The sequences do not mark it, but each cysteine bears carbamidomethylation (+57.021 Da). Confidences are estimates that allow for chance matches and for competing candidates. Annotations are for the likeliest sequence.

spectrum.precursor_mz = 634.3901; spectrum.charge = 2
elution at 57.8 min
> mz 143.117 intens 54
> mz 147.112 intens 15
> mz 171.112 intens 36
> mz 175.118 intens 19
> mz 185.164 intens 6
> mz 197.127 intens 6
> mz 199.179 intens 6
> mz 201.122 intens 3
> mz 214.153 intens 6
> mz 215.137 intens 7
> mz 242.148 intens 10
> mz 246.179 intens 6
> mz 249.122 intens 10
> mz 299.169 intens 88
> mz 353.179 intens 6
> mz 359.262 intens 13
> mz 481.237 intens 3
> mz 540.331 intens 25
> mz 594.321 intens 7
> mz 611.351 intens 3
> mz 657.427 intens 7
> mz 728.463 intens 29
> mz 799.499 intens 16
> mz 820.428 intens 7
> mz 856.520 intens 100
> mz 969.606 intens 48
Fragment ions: 143.117 = a2 | 147.112 = y1 | 171.112 = b2 | 214.153 = int(IQ-28) | 242.148 = int(IQ) | 246.179 = y2 | 299.169 = b3 | 359.262 = y3 | 594.321 = b7-17 | 611.351 = b7 | 657.427 = y6 | 728.463 = y7 | 799.499 = y8 | 856.520 = y9 | 969.606 = y10
Call: GIQLGAANALLVK (confident)
Calculated mass: 1266.7660 Da | Explained intensity: 82% | Bond coverage: 9 of 12 | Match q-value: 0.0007 | Measured neutral mass: 1266.766 Da | Order not shown by the fragments: G1-I2, N8-L10

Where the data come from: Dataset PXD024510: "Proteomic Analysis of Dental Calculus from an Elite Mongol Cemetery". Experimental condition: organism: Homo sapiens; material: dental calculus (archaeological); extract: SP3 protein extraction, trypsin digest. Peptides were produced with trypsin as the protease. MS used: Q Exactive.